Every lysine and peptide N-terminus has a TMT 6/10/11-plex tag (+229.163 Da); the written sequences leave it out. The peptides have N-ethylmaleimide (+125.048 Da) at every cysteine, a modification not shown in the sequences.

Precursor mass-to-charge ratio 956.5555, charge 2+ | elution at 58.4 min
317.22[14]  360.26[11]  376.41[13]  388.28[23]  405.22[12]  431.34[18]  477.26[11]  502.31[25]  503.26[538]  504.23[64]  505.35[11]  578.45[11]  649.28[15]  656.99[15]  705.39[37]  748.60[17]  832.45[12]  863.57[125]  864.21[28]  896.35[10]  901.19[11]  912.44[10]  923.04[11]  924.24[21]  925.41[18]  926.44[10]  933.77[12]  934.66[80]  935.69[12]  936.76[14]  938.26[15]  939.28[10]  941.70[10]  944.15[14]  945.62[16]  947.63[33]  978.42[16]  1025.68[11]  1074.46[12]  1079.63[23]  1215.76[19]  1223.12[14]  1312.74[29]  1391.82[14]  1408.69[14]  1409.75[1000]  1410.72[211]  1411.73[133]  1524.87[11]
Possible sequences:
1. SADPPPAIWVATTK 0.99
Modified residues: only the fixed ones
Formula: C83[13C]8H144N18[15N]2O24
Calculated monoisotopic mass: 1911.0871 Da
Precursor mass error: +4.9 ppm
Intensity explained: 72%
Observed mass: 1911.096 Da
Matched peaks: {"b(2)": 388.28, "b(3)": 503.26, "b(3) M+1": 504.23, "y(11)(2+)": 705.39, "y(6)": 934.66, "y(6) M+1": 935.69, "p-H2O(2+)": 947.63, "y(10)": 1312.74, "y(11)": 1409.75, "y(11) M+1": 1410.72}

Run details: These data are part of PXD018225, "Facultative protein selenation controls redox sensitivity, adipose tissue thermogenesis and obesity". organism=Mus musculus. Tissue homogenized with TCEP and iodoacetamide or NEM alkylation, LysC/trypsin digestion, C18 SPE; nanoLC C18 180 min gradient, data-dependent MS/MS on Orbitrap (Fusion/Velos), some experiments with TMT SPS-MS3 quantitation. The peptides result from digestion with trypsin. Mass spectrometer: LTQ Orbitrap Velos. Fragmentation method: CID. Low-resolution MS/MS; allow 0.5 m/z on fragment masses.